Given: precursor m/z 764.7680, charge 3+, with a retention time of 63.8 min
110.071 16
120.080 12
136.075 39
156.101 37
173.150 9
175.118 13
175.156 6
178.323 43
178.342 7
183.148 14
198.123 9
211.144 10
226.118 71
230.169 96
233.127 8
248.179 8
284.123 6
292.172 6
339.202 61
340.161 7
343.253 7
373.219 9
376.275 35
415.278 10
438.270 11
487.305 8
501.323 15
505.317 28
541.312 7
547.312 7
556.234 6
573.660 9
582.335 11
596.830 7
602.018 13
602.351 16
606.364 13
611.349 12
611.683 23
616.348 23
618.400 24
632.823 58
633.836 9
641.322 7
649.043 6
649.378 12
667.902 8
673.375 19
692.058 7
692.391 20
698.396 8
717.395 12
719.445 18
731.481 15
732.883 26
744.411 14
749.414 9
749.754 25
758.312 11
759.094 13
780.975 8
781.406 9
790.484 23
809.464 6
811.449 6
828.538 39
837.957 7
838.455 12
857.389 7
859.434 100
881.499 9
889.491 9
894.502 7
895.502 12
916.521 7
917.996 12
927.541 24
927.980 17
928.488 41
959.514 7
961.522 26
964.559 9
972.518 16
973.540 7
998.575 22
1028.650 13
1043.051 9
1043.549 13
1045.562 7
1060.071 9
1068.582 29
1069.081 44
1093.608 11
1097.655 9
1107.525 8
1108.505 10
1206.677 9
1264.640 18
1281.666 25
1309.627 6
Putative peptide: [TMT6plex]-LK[TMT6plex]EC[Carbamidomethyl]C[Carbamidomethyl]DK[Lactyl]PLLEK[TMT6plex]
Estimated confidence: leaning, 75%
Neutral mass: 2291.282 Da
Peaks accounted for:
m/z 230.169: tag ion
m/z 632.823: b6^2
m/z 828.538: y5
m/z 376.275: y1
m/z 505.317: y2
m/z 732.883: b7^2
m/z 618.400: y3
m/z 1264.640: b6
m/z 731.481: y4
m/z 1028.650: y6
m/z 759.094: p-17^3
m/z 838.455: b9^2 M+1
m/z 415.278: b3^2
m/z 781.406: b8^2
m/z 487.305: y2-18
m/z 343.253: b1
m/z 837.957: b9^2
m/z 894.502: b10^2

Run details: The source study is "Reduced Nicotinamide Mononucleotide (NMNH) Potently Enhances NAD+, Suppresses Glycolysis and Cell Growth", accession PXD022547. The sample under study is from Homo sapiens. Conditions of this sample: material: cultured cells. The protease here was trypsin. MS/MS on Orbitrap Fusion Lumos, fragmentation by HCD.